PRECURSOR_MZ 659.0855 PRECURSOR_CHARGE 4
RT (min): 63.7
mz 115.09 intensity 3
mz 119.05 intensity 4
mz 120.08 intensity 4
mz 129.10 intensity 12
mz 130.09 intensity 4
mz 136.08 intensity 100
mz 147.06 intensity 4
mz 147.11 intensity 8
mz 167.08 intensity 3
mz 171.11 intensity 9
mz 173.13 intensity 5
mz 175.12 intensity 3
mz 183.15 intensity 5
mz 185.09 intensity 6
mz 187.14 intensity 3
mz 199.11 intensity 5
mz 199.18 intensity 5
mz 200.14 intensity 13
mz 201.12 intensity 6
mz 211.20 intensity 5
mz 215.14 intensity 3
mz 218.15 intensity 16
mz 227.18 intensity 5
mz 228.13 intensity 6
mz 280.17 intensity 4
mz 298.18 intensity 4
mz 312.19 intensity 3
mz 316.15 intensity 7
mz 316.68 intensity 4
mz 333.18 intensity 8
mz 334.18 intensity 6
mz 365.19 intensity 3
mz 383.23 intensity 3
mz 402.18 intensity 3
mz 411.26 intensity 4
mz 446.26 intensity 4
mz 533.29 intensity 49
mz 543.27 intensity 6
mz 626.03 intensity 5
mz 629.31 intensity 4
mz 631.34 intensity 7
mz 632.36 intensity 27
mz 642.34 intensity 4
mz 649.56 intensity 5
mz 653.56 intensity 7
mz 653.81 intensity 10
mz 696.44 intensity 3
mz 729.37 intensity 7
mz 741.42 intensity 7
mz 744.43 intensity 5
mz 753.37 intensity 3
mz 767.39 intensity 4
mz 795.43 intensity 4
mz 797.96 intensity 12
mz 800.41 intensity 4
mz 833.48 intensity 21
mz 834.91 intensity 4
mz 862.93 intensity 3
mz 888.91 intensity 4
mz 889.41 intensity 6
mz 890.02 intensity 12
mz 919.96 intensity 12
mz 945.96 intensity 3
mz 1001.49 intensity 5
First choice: LGYPSILINNAAHSASDNYVSLDAK
Confidence: 0.99
PTMs: none; Chemical formula: C116H181N31O39; Precursor error: -0.2 ppm; Matched intensity: 67%; Bond coverage: 13 of 24; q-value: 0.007; Protein's organism: Bacillus subtilis; Measured neutral mass: 2632.313 Da; Stretches of unproven order: L1-G2, P4-I6, N9-D17
What each peak is:
129.10: y1-18
130.09: y1-17
136.08: immonium Y
147.11: y1
167.08: internal PS-18
171.11: b2
185.09: internal PS
199.18: internal IL-28
200.14: y2-18
201.12: y2-17
218.15: y2
227.18: internal IL
228.13: internal IN
280.17: internal PSI-18
298.18: internal PSI
316.15: y3-17
316.68: y6^2
333.18: y3
334.18: b3
411.26: internal PSIL
446.26: y4
533.29: y5
631.34: b6
632.36: y6
744.43: b7
767.39: y22^3
795.43: y7
862.93: b17^2
888.91: y17^2
889.41: y17^2 13C
919.96: b18^2
1001.49: b19^2

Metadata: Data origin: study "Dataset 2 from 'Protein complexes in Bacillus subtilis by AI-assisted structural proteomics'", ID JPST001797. The origin of the sample is Bacillus subtilis subsp. subtilis str. 168. Conditions of this sample: strain: 168; material: cell debris (insoluble fraction); treatment: in-cell crosslinking with DSSO; fraction: SCX 4, SEC 7. Protease: trypsin. Data acquired on Q Exactive HF.